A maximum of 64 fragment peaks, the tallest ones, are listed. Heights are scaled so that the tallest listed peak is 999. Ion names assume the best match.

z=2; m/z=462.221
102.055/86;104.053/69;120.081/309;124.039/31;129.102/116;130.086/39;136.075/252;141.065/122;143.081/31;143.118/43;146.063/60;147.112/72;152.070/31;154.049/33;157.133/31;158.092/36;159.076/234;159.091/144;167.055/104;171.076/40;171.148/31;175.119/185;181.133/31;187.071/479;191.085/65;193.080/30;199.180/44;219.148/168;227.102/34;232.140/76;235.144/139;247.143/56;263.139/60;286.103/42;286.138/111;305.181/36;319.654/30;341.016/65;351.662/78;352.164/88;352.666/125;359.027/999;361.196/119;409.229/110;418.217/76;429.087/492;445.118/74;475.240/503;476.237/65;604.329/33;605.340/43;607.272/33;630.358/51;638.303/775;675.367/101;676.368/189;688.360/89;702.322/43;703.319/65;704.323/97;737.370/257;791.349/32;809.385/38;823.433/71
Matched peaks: 175.119 = y_1 +R, 232.140 = y_2 +G, 418.217 = y_3 +W, 475.240 = y_4 +G, 638.303 = y_5 +Y, 319.654 = y_5 2+, 737.370 = y_6 +V, 187.071 = b_2 +GE, 286.138 = b_3 +V, 158.092 = y_1-NH3, 159.076 = a_2, 102.055 = immonium E, 136.075 = immonium Y, 159.091 = immonium W
Leading candidate: GEVYGWGR
P(correct): 99%
PTMs: none | Molecular formula: C42H58N12O12 | Cleavages seen: 6 of 7 | Protein: RCC1-like domain-containing protein (AXG93_1765s1010, A0A176VGA7) | Residues: 355-362 | Neutral mass: 922.427 Da

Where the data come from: The sample was prepared from Marchantia polymorpha. The sample: run type: fraction series; material: thallus with rhizoids; pooled conditions: Tak-1, Tak-2, Mpfer-1, Mpmri-1; extract: strong cation exchange fractionation; fraction: SCX fraction 7. Digestion enzyme: trypsin. The spectra come from Q Exactive Plus, and fragmentation was by HCD.